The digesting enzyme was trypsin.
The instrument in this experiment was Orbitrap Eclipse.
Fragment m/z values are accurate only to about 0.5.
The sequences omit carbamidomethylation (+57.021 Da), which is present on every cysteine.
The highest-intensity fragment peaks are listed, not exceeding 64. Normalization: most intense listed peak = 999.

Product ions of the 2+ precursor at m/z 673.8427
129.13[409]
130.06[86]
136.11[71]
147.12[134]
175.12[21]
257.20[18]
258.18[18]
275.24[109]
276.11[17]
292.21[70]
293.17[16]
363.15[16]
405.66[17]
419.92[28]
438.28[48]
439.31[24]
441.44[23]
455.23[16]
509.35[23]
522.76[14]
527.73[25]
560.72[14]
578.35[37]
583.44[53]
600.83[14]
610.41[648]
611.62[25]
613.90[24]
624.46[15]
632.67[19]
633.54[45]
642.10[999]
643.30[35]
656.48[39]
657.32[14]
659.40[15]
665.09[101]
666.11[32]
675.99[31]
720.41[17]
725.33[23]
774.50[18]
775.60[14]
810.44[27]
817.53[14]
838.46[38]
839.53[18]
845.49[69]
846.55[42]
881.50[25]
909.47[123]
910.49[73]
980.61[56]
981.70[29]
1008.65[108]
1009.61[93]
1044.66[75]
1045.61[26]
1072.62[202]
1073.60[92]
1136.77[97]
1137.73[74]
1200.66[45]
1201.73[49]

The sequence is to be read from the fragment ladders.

The precursor appears at m/z 673.8427 with charge 2+; its neutral mass is 1345.671 Da.

With water plus a proton (19.018) as the starting point, the y ladder from the C-terminus reads:
y1 147.12: +128.10 = K/Q
y2 275.24: +128.12 = K/Q
y3 438.28: +163.04 = Y
y4 509.35: +71.07 = A
From the end of the y ladder to the whole peptide (MH+): 837.33 = an unassigned stretch

Starting from a proton (1.007), the b series reads from the N-terminus:
b? 578.35: +577.34 = an unassigned stretch
b? 725.33: +146.98 = perhaps F, or M(+15.99)
b? 838.46: +113.13 = L/I
b? 909.47: +71.01 = A
b? 1072.62: +163.15 = Y
b? 1200.66: +128.04 = K/Q
Whole peptide (MH+, less water) minus the last b ion: 128.01 = K/Q

What the steps support is [577.34 Da][146.98 Da]LAY(K/Q)(K/Q); they leave the rest open. Mass does not tell L from I, so L stands for either.

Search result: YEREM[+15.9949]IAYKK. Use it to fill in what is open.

577.34: YERE, 577.250 by calculation
146.98: M[+15.9949], 147.035 by calculation
Its calculated mass is 1345.670 Da, and the precursor gives 1345.671.

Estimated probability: 99%
Assigned peaks:
y1	147.12
y2	275.24
y3	438.28
y4	509.35
b4	578.35
b5	725.33
b6	838.46
b7	909.47
b8	1072.62
b9	1200.66
y1-H2O	129.13
a6	810.44
p-H2O++	665.09
b6 isotope	839.53
b7 isotope	910.49
b8 isotope	1073.60